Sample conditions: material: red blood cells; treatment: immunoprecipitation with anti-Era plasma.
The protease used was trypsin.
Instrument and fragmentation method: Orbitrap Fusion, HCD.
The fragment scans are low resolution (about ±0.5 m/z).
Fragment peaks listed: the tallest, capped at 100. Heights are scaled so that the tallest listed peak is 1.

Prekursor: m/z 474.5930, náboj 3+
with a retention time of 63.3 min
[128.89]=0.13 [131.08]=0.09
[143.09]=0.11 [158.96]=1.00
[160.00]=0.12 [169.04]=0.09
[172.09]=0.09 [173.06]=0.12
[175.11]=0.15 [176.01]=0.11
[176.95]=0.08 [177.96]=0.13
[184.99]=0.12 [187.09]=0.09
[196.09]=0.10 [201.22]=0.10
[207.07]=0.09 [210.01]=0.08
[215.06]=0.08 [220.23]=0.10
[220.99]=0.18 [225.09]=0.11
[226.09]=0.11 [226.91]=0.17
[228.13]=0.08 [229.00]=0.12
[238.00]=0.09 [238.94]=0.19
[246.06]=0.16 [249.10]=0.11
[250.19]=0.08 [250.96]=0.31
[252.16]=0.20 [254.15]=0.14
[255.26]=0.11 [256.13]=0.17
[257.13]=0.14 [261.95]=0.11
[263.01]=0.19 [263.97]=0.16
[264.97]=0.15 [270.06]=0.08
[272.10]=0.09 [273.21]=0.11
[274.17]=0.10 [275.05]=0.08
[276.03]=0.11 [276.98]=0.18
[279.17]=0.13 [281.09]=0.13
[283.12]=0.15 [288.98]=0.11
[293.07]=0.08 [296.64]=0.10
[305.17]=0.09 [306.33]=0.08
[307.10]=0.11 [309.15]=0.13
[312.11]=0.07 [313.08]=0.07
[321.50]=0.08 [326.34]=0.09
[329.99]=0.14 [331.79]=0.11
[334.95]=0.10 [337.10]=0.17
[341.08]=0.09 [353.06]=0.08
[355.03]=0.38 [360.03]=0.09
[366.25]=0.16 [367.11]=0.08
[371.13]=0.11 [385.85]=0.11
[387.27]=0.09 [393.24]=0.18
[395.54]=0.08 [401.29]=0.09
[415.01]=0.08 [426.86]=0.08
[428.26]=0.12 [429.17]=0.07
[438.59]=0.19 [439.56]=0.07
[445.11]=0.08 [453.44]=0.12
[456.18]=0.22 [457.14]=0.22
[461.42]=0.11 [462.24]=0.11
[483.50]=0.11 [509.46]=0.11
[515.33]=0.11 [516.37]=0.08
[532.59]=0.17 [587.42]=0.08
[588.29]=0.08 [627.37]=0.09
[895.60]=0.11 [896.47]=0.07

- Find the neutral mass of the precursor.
  It comes to 1420.757 Da, via (m/z − 1.00728) × 3.

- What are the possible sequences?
  VTASPANGHWLLR - 99%

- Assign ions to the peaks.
  158.96 W immonium, 175.11 y1, 201.22 b2 or y3(2+), 272.10 b3, 312.11 b7-H2O(2+), 401.29 y3, 456.18 b5, 532.59 y9(2+), 587.42 y4, 895.60 y7, 896.47 y7 M+1

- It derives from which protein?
  Erythroid membrane-associated protein (ERMAP, Q96PL5), residues 320 to 332.

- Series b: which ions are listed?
  b3 and b5.

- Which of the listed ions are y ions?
  y1, y3, y4, y7 and y9.

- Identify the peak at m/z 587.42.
  That's y4 at m/z 587.42, in other words the last 4 residues (WLLR), charge 1+.